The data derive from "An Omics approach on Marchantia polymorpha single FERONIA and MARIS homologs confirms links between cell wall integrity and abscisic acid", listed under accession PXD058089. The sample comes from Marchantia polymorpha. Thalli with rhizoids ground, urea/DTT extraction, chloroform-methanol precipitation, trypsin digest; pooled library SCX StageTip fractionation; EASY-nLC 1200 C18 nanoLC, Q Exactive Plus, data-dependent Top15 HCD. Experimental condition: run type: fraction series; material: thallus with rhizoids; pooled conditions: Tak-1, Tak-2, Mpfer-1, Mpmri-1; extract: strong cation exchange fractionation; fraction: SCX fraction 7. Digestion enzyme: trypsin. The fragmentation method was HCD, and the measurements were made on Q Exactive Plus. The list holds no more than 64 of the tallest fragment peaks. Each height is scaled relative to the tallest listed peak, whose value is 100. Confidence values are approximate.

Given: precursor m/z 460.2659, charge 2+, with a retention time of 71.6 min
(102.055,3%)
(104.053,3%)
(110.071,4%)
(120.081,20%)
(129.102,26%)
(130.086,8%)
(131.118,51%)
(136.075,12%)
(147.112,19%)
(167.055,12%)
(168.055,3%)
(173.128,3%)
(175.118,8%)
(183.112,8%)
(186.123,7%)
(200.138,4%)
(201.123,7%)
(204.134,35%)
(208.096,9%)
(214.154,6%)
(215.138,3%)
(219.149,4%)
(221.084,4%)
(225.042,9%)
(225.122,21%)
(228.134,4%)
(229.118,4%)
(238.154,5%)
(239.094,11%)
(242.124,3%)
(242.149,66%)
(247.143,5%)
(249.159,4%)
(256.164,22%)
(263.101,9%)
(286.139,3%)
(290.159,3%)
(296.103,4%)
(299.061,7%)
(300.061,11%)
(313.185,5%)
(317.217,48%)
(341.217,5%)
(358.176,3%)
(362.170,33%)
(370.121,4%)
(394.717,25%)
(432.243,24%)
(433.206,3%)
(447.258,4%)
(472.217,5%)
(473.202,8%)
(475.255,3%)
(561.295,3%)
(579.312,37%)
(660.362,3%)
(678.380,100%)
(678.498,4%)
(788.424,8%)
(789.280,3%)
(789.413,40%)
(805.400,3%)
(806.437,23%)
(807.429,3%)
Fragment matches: y1 (147.112) | y2 (204.134) | y3 (317.217) | y4 (432.243) | y5 (579.312) | y5++ (290.159) | y6 (678.380) | y7 (806.437) | b2 (242.149) | b3 (341.217) | y1-H2O (129.102) | y1-NH3 (130.086) | y2-H2O (186.123) | y5-H2O (561.295) | y7-H2O (788.424) | y7-NH3 (789.413) | y7-H2O++ (394.717) | b2-NH3 (225.122) | a2 (214.154) | internal QV-CO (200.138) | internal DL-CO (201.123) | internal VF-CO (219.149) | internal QV (228.134) | internal DL (229.118) | internal VF (247.143) | internal FD (263.101) | internal DLG (286.139) | internal VFD (362.170) | internal FDLG (433.206) | internal VFDL (475.255) | Imm-F (120.081)
Sequence: IQVFDLGK (0.99)
Mods: none | Theoretical neutral mass: 918.5175 Da | Error: -0.2 ppm | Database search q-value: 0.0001 | Protein: Nucleoporin Nup133/Nup155-like N-terminal domain-containing protein (AXG93_4031s1120, A0A176WFD6) | Protein's organism: Marchantia polymorpha | Observed mass: 918.517 Da | Order taken from the database: none